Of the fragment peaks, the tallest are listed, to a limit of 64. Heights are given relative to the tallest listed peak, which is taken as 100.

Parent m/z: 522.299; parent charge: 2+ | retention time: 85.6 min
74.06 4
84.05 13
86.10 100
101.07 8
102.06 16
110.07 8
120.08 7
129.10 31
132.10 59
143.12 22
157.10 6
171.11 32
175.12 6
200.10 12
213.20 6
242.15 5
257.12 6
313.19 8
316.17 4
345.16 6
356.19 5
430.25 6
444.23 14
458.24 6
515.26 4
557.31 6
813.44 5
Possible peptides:
1) VAAAMLAQGVI (0.99)
Molecular formula: C46H82N12O13S | Calculated monoisotopic mass: 1042.5845 Da
Ions assigned:
ion	m/z
Imm-Q-NH3	84.05
Imm-L/I	86.10
Imm-Q	101.07
internal-GV-CO	129.10
y1	132.10
a2	143.12
internal-GV	157.10
b2	171.11
internal-AQ	200.10
b3	242.15
internal-AQG	257.12
b4	313.19
internal-AAAM	345.16
internal-AQGV	356.19
b5	444.23
b6	557.31

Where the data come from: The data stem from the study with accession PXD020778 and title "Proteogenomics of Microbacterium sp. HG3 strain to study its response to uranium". The sample originates from Microbacterium sp. Experimental condition: strain: HG3. The sample was digested using trypsin. Note that the instrument was Q Exactive HF.